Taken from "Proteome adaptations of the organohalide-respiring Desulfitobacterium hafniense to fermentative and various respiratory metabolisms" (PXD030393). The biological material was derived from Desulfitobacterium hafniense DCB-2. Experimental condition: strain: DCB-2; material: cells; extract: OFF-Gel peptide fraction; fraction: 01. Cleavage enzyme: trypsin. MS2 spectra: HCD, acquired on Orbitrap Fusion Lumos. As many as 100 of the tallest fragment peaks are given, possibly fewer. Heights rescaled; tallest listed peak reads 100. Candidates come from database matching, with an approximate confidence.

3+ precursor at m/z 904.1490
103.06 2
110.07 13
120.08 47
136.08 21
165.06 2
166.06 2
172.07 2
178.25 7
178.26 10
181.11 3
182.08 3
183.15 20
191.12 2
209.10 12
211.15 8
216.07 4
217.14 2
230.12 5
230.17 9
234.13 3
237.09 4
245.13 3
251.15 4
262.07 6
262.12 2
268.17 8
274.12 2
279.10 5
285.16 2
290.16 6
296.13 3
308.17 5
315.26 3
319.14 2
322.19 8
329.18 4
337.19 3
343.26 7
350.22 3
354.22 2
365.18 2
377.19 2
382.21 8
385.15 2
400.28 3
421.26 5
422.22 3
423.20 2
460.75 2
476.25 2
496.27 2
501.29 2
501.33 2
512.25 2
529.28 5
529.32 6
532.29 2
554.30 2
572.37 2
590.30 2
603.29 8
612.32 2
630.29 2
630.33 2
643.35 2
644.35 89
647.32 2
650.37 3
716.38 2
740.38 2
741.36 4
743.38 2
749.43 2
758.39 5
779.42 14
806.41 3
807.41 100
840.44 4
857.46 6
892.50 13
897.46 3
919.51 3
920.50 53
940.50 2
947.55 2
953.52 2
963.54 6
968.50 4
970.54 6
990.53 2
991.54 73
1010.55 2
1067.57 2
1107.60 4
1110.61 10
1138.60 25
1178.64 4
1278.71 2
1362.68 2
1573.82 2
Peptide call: [TMT6plex]-IGEDYIAFPLGNFTQVIHAVNY (0.99)
Modified residues: a TMT 6/10/11-plex tag on the N-terminus; Error: +9.1 ppm; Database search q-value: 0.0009; From protein: CO-methylating acetyl-CoA synthase (Dhaf_2797, B8FXA2); Protein's organism: Desulfitobacterium hafniense; Measured neutral mass: 2709.425 Da; Termini: one end was not made by the enzyme
What each peak is: 110.07 [H immonium]; 120.08 [F immonium]; 136.08 [Y immonium]; 172.07 [internal GN]; 181.11 [internal HA-CO]; 182.08 [y1]; 183.15 [internal PL-CO]; 209.10 [internal HA]; 211.15 [internal PL]; 217.14 [internal FP-CO]; 230.12 [internal TQ]; 230.17 [whole tag]; 234.13 [internal NF-CO]; 245.13 [internal FP]; 251.15 [internal IH]; 262.12 [internal NF]; 268.17 [internal PLG]; 279.10 [y2-NH3]; 285.16 [internal LGN]; 296.13 [y2]; 308.17 [internal HAV]; 315.26 [a1]; 319.14 [internal GNF]; 322.19 [internal IHA]; 329.18 [internal TQV]; 343.26 [b1]; 350.22 [internal VIH]; 377.19 [y3-H2O]; 382.21 [internal PLGN]; 400.28 [b2]; 421.26 [internal VIHA]; 422.22 [internal HAVN]; 476.25 [internal FTQV]; 501.33 [a3]; 529.28 [internal PLGNF]; 529.32 [b3]; 603.29 [y5]; 630.33 [internal PLGNFT]; 644.35 [b4]; 716.38 [y6]; 779.42 [a5]; 807.41 [b5]; 892.50 [a6]; 920.50 [b6]; 963.54 [a7]; 991.54 [b7]; 1110.61 [a8]; 1138.60 [b8]; 1362.68 [y12]